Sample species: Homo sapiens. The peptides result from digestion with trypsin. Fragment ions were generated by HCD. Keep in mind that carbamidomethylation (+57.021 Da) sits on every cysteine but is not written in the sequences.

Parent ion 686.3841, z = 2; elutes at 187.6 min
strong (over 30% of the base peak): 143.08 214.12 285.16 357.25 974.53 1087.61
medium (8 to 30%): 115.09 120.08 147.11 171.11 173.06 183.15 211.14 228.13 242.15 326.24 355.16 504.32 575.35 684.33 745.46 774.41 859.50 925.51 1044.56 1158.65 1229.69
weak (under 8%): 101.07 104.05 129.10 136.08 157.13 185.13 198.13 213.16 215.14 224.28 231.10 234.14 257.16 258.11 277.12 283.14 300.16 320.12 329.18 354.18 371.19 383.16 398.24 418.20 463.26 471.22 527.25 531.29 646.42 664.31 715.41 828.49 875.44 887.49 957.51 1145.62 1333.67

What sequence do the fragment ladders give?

The precursor m/z of 686.3841 at charge 2+ translates to a neutral mass of 1370.754 Da.

We read the y series from the C-terminus, starting from water plus a proton (19.018):
y1 147.11: +128.09 = K
y3 357.25: +210.14 = a gap, perhaps L/I + P
y4 504.32: +147.07 = F
y5 575.35: +71.03 = A
y7 745.46: +170.11 = a gap, perhaps A + V, or G + L/I
y8 859.50: +114.04 = N
y9 974.53: +115.03 = D
y10 1087.61: +113.08 = L/I
y11 1158.65: +71.04 = A
y12 1229.69: +71.04 = A
Interval from the last y ion to the full peptide (MH+): 142.07 = a gap consistent with A + A

From the N-terminus, the b series, with one proton (1.007) as its origin:
b? 143.08: +142.07 = a gap consistent with A + A
b? 214.12: +71.04 = A
b? 285.16: +71.04 = A
b? 398.24: +113.08 = L/I
b? 684.33: +286.09 = an unassigned stretch

Joining the ladders at b 684.33 and y 745.46: 57.02 = G
Joining the ladders at b 684.33 and y 575.35: 113.09 = L/I

So far the sequence reads [gap 142.07]AALDNGLAF[gap 210.14]K, with masses in place of the unread parts. Leu and Ile weigh the same, so both are written L.

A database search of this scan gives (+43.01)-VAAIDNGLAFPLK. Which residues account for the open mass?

- (+43.01)-V: calculated 142.074, observed 142.07
- PL: calculated 210.137, observed 210.14
The whole peptide comes to 1370.756 Da, against 1370.754 measured.

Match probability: 99%
Peak labels: a1 = 115.09; immonium F = 120.08; y1-H2O = 129.10; b1 = 143.08; y1 = 147.11; int. AI-CO = 157.13; int. GL = 171.11; int. PL-CO = 183.15; int. AI = 185.13; int. PL = 211.14; b2 = 214.12; int. GLA = 242.15; a3 = 257.16; b3 = 285.16; int. AID = 300.16; y3 = 357.25; int. AAID = 371.19; b4 = 398.24; y4 = 504.32; y5 = 575.35; b7 = 684.33; y7 = 745.46; y8 = 859.50; y9-NH3 = 957.51; y9 = 974.53; y10 = 1087.61; y11 = 1158.65; y12 = 1229.69